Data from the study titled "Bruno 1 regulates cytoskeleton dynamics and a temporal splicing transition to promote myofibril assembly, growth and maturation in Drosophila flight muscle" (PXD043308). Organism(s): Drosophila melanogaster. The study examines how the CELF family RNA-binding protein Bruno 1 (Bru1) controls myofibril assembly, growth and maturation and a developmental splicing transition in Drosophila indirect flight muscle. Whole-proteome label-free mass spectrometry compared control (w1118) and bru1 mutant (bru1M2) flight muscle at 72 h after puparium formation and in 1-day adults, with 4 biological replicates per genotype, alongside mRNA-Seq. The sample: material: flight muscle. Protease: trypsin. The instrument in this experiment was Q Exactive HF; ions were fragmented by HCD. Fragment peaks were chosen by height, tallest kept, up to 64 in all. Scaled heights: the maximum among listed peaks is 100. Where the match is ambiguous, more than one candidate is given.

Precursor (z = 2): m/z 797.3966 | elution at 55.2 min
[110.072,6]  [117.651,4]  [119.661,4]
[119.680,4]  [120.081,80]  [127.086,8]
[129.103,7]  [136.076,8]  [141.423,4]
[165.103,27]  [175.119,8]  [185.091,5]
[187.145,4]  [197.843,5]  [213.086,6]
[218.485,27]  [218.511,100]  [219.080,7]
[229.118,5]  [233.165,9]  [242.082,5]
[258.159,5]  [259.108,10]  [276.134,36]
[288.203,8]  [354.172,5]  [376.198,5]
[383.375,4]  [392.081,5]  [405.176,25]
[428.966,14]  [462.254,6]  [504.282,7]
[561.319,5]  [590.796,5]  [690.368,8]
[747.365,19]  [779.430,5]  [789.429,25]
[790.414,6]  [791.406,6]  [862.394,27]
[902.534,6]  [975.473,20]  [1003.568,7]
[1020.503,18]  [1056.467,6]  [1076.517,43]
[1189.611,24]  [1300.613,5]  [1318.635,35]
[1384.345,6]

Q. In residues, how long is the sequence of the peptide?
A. Residue count: 13.

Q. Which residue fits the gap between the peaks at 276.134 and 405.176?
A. The gap amounts to 129.042; the matching residue is glutamate (E) at residue mass 129.043.

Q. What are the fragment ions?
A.
| m/z | ion |
|---|---|
| 175.119 | y1 |
| 288.203 | y2 |
| 504.282 | y4 |
| 747.365 | y6 |
| 862.394 | y7 |
| 1076.517 | y9 |
| 1189.611 | y10 |
| 1318.635 | y11 |
| 276.134 | b2 |
| 405.176 | b3 |
| 975.473 | b8 |
| 259.108 | b2-NH3 |
| 229.118 | int LD |
| 120.081 | imm F |

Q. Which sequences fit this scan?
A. FQEITLDQDSEIR
Assignment confidence: probable, 90%

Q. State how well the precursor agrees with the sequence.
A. theoretical_mz=797.3914; error=+6.5 ppm.

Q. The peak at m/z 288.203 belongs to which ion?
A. You are looking at y2 at m/z 288.203, which corresponds to the last 2 residues (IR), charge 1+.

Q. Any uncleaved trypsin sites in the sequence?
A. None.